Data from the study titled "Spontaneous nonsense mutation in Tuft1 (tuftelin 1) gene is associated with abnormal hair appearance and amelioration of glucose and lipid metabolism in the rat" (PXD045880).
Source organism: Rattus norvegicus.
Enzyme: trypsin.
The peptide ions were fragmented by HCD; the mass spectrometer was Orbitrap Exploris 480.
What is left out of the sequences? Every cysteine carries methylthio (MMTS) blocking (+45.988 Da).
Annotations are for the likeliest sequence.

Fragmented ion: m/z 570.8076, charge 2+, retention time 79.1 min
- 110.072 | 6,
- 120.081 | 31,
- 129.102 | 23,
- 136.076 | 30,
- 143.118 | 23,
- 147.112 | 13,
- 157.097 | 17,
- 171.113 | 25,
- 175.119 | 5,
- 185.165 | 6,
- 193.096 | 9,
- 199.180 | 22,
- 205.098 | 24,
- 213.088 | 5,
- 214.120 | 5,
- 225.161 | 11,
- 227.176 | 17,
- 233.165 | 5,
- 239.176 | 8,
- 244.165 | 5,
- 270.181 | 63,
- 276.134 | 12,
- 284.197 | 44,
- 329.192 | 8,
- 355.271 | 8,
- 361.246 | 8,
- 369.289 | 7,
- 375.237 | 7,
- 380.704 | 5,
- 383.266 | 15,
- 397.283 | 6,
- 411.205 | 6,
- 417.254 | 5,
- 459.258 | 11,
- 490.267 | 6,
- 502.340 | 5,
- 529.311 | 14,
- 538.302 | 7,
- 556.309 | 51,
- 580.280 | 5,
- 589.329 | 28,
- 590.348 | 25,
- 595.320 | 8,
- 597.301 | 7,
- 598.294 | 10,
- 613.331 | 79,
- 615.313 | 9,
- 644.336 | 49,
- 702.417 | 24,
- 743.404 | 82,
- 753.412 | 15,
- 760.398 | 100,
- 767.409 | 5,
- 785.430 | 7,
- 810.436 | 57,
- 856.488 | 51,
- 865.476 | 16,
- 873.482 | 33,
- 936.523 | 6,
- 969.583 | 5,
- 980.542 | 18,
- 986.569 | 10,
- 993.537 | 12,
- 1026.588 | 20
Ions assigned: immonium F = 120.081, immonium Y = 136.076, y1 = 175.119, b2 = 205.098, b3 = 276.134, y3 = 375.237, y4 = 490.267, y5 = 589.329, y6 = 702.417, y7 = 865.476, y8 = 936.523, y9 = 993.537
Peptide: FGAYIVDSLR - 99%
PTMs: none; Chemical formula: C53H81N13O15; Precursor mass error: +2.7 ppm; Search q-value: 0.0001; Neutral mass: 1139.601 Da
Looks chimeric with: LGLLVDTVGPR [z=2] - b2 = 171.113, b3 = 284.197, y3 = 329.192, b4 = 397.283, y5 = 529.311, y6 = 644.336, y7 = 743.404, y8 = 856.488